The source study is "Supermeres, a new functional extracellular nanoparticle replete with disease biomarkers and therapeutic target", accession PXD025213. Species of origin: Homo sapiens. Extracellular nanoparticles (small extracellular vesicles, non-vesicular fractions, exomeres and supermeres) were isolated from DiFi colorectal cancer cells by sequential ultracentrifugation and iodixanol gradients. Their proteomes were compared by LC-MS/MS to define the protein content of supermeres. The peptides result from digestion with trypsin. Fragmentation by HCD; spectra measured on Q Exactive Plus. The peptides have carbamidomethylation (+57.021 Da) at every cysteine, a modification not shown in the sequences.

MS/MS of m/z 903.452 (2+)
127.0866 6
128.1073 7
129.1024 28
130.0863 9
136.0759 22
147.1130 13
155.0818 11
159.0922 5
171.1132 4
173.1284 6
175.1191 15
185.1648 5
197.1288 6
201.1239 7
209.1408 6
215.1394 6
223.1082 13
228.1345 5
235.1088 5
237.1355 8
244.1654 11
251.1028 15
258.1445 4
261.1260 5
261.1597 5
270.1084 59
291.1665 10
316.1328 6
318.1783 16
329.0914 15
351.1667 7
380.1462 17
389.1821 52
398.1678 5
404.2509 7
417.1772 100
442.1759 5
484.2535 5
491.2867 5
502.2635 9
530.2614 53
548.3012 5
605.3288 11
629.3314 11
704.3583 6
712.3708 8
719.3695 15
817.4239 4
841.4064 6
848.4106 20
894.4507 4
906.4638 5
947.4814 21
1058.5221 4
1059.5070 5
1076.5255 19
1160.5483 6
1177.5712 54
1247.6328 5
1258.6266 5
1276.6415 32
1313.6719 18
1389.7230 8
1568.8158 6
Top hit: (+26.02)-GADFLVTEVENGGSLGSK (highly likely)
Mods: an acetaldehyde adduct on the N-terminus
Explained intensity: 71%
Bonds covered: 15 of 17
Peak labels: 417.18 [b4] | 270.11 [b3] | 1177.57 [y12] | 530.26 [b5] | 389.18 [a4] | 1276.64 [y13] | 129.10 [y1-18] | 947.48 [y10] | 848.41 [y9] | 1076.53 [y11] | 719.37 [y8] | 147.11 [y1] | 155.08 [b2] | 605.33 [y7] | 629.33 [b6] | 291.17 [y3] | 502.26 [a5] | 130.09 [y1-17] | 712.37 [b7-18] | 1389.72 [y14] | 404.25 [y4] | 201.12 [internal-VT] | 127.09 [a2] | 841.41 [b8-18] | 1160.55 [y12-17] | 173.13 [internal-VT-28] | 548.30 [y6] | 491.29 [y5] | 1258.63 [y13-18] | 261.16 [internal-FL] | 258.14 [internal-GSL] | 171.11 [internal-LG] | 1058.52 [y11-18] | 894.45 [prec-18^2]